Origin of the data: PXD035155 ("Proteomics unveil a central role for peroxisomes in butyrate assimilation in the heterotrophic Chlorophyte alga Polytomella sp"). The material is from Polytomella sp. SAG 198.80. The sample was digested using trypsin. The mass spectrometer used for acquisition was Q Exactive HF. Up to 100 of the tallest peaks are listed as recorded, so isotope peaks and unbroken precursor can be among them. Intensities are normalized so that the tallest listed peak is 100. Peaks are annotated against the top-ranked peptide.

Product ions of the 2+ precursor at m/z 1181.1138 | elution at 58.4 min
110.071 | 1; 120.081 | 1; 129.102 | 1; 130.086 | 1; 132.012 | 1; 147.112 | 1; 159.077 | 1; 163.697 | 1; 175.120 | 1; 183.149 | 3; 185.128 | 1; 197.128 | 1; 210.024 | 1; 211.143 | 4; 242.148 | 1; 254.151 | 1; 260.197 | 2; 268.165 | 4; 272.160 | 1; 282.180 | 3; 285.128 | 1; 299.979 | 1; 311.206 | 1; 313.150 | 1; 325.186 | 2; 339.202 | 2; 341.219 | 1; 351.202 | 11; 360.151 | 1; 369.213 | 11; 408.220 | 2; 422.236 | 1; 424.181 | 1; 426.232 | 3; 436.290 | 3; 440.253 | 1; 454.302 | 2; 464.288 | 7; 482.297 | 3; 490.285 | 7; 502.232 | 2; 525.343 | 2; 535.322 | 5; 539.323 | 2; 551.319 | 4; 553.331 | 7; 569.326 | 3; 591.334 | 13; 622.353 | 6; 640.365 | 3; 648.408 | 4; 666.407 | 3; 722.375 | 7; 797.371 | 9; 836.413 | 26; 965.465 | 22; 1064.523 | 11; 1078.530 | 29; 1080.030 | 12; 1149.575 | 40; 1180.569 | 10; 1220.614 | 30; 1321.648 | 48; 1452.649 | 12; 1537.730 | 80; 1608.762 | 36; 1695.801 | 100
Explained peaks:
147.11	y1 +K
260.20	y2 +L
490.29	y4 +TE
591.33	y5 +T
722.38	y6 +M
836.41	y7 +N
965.47	y8 +E
1078.53	y9 +L
1149.58	y10 +A
1220.61	y11 +A
1321.65	y12 +T
1537.73	y14 +SE
1608.76	y15 +A
1695.80	y16 +S
185.13	b2 +AL
282.18	b3 +P
553.33	b6 +LGT
666.41	b7 +L
129.10	y1-H2O
130.09	y1-NH3
1080.03	y21-H2O^2+
535.32	b6-H2O
648.41	b7-H2O
159.08	int. GT
183.15	int. LP-CO
211.14	int. LP
268.17	int. PLG
272.16	int. LGT
369.21	int. PLGT
482.30	int. PLGTL
569.33	int. PLGTLS
Suggested sequence: ALPLGTLSASETAALENMTTELK 99%
Mods: none
Formula: C101H173N25O37S
Calculated monoisotopic mass: 2360.2145 Da
Precursor mass error: -0.6 ppm
Bonds covered: 17 of 22
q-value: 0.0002
Protein match: Malate dehydrogenase (PPAR00522_LOCUS4260, A0A6U0UL10)
Location: 312-334
Measured neutral mass: 2360.213 Da